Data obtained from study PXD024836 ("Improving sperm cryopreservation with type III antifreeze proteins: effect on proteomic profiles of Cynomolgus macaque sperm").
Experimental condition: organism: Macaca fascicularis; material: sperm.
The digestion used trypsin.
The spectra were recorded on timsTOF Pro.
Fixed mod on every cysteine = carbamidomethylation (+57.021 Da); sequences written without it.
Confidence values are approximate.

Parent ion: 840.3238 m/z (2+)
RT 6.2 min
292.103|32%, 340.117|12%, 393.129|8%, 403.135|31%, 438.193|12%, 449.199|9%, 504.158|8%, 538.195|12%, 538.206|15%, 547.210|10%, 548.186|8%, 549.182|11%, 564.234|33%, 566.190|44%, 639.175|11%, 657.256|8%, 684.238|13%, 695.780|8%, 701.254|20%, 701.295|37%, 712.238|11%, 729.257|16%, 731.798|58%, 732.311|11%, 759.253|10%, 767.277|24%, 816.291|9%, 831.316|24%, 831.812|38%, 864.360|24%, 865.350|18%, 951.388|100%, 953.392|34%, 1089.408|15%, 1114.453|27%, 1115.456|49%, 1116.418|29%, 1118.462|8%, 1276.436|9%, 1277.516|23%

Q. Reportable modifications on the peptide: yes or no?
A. Negative.

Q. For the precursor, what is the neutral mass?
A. The m/z less the proton mass (1.00728), all multiplied by 2, is 1678.633 Da.

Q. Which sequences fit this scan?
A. GCGQYYSYHCQEK 99%

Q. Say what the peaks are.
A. b4+ at 403.135 | y4-NH3+ at 547.210 | b5-H2O+ at 548.186 | y4+ at 564.234 | b5+ at 566.190 | y5+ at 701.295 | b6-NH3+ at 712.238 | b6+ at 729.257 | y11++ at 731.798 | b12++ at 767.277 | b7+ at 816.291 | prec-H2O++ at 831.316 | prec-NH3++ at 831.812 | y6+ at 864.360 | y7+ at 951.388 | y8+ at 1114.453 | b9+ at 1116.418 | b10+ at 1276.436 | y9+ at 1277.516

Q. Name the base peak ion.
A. The ion y7+ accounts for m/z 951.388: the last 7 residues (SYHCQEK), charge 1+.

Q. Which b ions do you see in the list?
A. b4, b5, b6, b7, b9, b10 and b12.